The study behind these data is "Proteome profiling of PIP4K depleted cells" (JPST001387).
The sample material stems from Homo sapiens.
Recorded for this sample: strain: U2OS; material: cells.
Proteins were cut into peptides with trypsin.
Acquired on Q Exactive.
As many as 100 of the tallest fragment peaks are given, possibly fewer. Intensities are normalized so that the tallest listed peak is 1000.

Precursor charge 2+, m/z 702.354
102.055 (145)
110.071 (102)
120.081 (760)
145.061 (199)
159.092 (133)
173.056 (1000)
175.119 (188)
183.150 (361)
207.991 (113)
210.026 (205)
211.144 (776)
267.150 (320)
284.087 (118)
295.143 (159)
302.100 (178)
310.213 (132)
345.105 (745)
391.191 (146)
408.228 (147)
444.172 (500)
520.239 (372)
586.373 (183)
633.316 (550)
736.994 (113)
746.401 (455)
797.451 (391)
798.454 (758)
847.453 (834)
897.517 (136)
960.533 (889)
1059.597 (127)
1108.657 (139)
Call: [Carbamyl]-EGDVLTLLESER
How sure: 90%
Also possible: n/a
Modifications: carbamylation on the N-terminus
Formula: C58H98N16O24
Matched intensity: 54%
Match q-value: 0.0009
Protein: Small ribosomal subunit protein eS28 (RPS28, P62857)
Position in protein: 52-63
Taxon: Homo sapiens
Order not fixed by the main ion series: G2-D3, S10-E11
Fragment matches:
m/z 173.06: b1
m/z 960.53: y8
m/z 847.45: y7
m/z 345.11: b3
m/z 633.32: y5
m/z 444.17: b4
m/z 746.40: y6
m/z 520.24: y4
m/z 145.06: a1
m/z 175.12: y1
m/z 391.19: y3
m/z 102.06: immonium E
m/z 1059.60: y9